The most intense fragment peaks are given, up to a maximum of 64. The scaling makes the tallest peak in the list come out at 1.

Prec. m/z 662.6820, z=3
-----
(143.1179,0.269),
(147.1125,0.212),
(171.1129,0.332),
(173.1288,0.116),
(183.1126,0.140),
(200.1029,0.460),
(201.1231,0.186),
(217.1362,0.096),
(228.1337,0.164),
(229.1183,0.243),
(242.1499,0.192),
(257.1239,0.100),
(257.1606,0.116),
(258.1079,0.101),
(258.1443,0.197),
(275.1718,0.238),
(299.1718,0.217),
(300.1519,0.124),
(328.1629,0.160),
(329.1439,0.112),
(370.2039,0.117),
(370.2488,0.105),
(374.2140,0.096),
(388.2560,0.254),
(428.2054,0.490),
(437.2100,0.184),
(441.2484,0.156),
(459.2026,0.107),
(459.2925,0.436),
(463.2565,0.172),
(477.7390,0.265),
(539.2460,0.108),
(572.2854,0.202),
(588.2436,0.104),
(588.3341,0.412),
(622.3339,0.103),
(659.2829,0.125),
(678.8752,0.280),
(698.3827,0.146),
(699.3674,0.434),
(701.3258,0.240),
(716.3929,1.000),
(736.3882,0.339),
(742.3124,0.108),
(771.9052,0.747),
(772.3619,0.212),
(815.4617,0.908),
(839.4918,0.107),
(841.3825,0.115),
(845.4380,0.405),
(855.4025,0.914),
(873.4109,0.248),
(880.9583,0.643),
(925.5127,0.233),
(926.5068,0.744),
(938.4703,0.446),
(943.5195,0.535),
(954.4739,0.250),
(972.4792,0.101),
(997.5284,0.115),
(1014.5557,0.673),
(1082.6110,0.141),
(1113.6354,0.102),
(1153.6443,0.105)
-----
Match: IGAQAMEATVAQVQEALQK
Reliability: 99%
Elemental formula: C84H144N24O29S
Calculated mass: 1985.0252 Da
Precursor error: -0.5 ppm
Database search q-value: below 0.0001
Organism: Paracoccus denitrificans
Residues whose order the peaks leave open: I1-G2
Matched peaks:
-----
(143.1179,0.269) (a2),
(147.1125,0.212) (y1),
(171.1129,0.332) (b2),
(173.1288,0.116) (internal TV-CO),
(183.1126,0.140) (internal TV-H2O),
(200.1029,0.460) (internal AQ),
(201.1231,0.186) (internal TV),
(217.1362,0.096) (?),
(228.1337,0.164) (internal QV),
(229.1183,0.243) (?),
(242.1499,0.192) (b3),
(257.1239,0.100) (internal GAQ),
(257.1606,0.116) (y2-H2O),
(258.1079,0.101) (internal QE),
(258.1443,0.197) (y2-NH3),
(275.1718,0.238) (y2),
(299.1718,0.217) (internal VAQ),
(300.1519,0.124) (?),
(328.1629,0.160) (internal GAQA),
(329.1439,0.112) (internal QEA),
(370.2039,0.117) (b4),
(370.2488,0.105) (?),
(374.2140,0.096) (?),
(388.2560,0.254) (y3),
(428.2054,0.490) (?),
(437.2100,0.184) (?),
(441.2484,0.156) (b5),
(459.2026,0.107) (?),
(459.2925,0.436) (y4),
(463.2565,0.172) (y8-H2O^2),
(477.7390,0.265) (?),
(539.2460,0.108) (?),
(572.2854,0.202) (b6),
(588.2436,0.104) (?),
(588.3341,0.412) (y5),
(622.3339,0.103) (?),
(659.2829,0.125) (?),
(678.8752,0.280) (?),
(698.3827,0.146) (y6-H2O),
(699.3674,0.434) (y6-NH3),
(701.3258,0.240) (b7),
(716.3929,1.000) (y6),
(736.3882,0.339) (?),
(742.3124,0.108) (?),
(771.9052,0.747) (?),
(772.3619,0.212) (b8),
(815.4617,0.908) (y7),
(839.4918,0.107) (?),
(841.3825,0.115) (?),
(845.4380,0.405) (?),
(855.4025,0.914) (b9-H2O),
(873.4109,0.248) (b9),
(880.9583,0.643) (?),
(925.5127,0.233) (y8-H2O),
(926.5068,0.744) (?),
(938.4703,0.446) (?),
(943.5195,0.535) (y8),
(954.4739,0.250) (b10-H2O),
(972.4792,0.101) (b10),
(997.5284,0.115) (y9-NH3),
(1014.5557,0.673) (y9),
(1082.6110,0.141) (?),
(1113.6354,0.102) (y10),
(1153.6443,0.105) (?)
-----

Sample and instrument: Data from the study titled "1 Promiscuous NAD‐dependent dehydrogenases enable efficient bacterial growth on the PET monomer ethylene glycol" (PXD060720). Material from Paracoccus denitrificans SD1 was analysed. Recorded for this sample: material: cells. The protease here was trypsin. The instrument in this experiment was Orbitrap Exploris 480; ions were fragmented by HCD.